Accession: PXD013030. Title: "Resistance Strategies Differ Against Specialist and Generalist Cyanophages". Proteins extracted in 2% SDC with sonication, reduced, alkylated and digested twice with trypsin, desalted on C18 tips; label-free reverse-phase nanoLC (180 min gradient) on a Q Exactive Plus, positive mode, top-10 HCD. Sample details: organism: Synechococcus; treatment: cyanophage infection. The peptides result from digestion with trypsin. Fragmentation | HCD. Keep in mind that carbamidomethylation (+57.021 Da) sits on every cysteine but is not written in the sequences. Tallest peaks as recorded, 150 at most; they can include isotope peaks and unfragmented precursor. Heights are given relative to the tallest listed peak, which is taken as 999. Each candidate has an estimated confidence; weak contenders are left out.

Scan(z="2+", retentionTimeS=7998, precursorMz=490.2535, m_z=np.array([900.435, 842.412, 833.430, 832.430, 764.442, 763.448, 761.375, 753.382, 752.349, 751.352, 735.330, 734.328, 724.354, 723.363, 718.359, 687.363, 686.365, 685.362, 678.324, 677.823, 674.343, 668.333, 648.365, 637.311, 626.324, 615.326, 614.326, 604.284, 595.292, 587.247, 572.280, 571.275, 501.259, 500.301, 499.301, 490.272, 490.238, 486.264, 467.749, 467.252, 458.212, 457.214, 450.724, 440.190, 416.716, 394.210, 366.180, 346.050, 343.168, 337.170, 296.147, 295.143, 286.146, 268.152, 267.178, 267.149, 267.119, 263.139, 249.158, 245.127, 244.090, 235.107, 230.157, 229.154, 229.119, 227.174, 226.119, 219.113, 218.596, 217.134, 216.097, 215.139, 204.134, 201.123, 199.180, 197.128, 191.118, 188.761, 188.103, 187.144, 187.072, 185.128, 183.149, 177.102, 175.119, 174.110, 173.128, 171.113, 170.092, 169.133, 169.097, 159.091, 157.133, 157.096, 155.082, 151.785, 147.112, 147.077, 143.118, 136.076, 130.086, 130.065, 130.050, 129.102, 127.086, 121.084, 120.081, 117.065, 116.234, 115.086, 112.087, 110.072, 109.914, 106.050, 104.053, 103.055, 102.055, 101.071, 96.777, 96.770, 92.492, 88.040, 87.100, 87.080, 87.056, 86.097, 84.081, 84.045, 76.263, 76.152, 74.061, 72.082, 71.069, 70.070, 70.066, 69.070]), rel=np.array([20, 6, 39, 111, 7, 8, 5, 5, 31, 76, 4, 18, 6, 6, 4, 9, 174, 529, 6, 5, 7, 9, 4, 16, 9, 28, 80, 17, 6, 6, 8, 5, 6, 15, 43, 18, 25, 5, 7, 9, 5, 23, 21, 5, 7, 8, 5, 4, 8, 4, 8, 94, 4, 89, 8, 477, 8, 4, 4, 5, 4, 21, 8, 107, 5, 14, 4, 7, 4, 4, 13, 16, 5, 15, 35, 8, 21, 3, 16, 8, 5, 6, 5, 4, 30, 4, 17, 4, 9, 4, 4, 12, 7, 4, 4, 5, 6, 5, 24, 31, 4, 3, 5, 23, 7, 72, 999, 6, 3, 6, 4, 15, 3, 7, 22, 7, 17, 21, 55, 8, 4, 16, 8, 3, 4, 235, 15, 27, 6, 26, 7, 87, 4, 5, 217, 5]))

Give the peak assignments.
70.066: immonium P
71.069: immonium P iso1
86.097: immonium L/I
87.056: immonium N
87.100: immonium L/I iso1
88.040: immonium D
112.087: immonium R-NH3
120.081: immonium F
121.084: immonium F iso1
187.072: int AD
191.118: int FA-CO
219.113: int FA
229.154: y2
230.157: y2 iso1
267.149: a2
268.152: a2 iso1
295.143: b2
296.147: b2 iso1
366.180: b3
416.716: y7++
457.214: int ADRN
490.238: int FADR
499.301: y4
500.301: y4 iso1
614.326: y5
615.326: y5 iso1
637.311: b5
668.333: y6-NH3
685.362: y6
686.365: y6 iso1
687.363: y6 iso2
734.328: b6-NH3
735.330: b6-NH3 iso1
751.352: b6
752.349: b6 iso1
832.430: y7
833.430: y7 iso1

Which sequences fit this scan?
FFADRNPL, firm, 99%

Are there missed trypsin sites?
1, on the C-terminal side of R5.

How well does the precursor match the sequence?
The error is +0.1 ppm, given a calculated m/z of 490.2534.

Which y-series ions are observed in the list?
y2, y4, y5, y6 and y7.

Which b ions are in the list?
b2, b3, b5 and b6.